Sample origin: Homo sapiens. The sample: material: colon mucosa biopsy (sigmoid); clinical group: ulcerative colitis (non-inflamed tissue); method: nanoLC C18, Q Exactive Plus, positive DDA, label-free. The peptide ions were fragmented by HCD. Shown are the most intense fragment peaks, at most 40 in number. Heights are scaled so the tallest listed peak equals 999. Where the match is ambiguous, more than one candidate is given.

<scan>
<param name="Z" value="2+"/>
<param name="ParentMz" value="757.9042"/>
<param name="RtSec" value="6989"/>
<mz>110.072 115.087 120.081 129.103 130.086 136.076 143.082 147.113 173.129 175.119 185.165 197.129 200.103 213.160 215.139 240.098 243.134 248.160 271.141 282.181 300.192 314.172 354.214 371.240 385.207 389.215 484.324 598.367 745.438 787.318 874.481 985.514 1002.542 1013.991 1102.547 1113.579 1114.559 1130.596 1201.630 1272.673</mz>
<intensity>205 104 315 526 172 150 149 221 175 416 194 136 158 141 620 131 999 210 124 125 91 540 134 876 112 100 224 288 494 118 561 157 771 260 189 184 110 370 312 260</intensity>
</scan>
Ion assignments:
mz,ion
175.119,y1 +R
371.240,y3 +PV
484.324,y4 +L
598.367,y5 +N
745.438,y6 +F
874.481,y7 +E
1002.542,y8 +Q
1130.596,y9 +Q
1201.630,y10 +A
1272.673,y11 +A
243.134,b2 +LE
314.172,b3 +A
385.207,b4 +A
354.214,y3-NH3
985.514,y8-NH3
1113.579,y9-NH3
215.139,a2
115.087,internal-AA-CO
143.082,internal-AA
197.129,internal-PV
200.103,internal-AQ
271.141,internal-AAQ
120.081,F immonium
Best hit: LEAAQQEFNLPVR, probability 99%
Modifications: none
Elemental formula: C67H107N19O21
Share of listed intensity explained: 73%
Bond coverage: 10 of 12
Protein match: Mannose-1-phosphate guanylyltransferase regulatory subunit alpha (GMPPA, Q96IJ6)
Position in protein: 69-81
Stretches of unproven order: L1-E2, P11-V12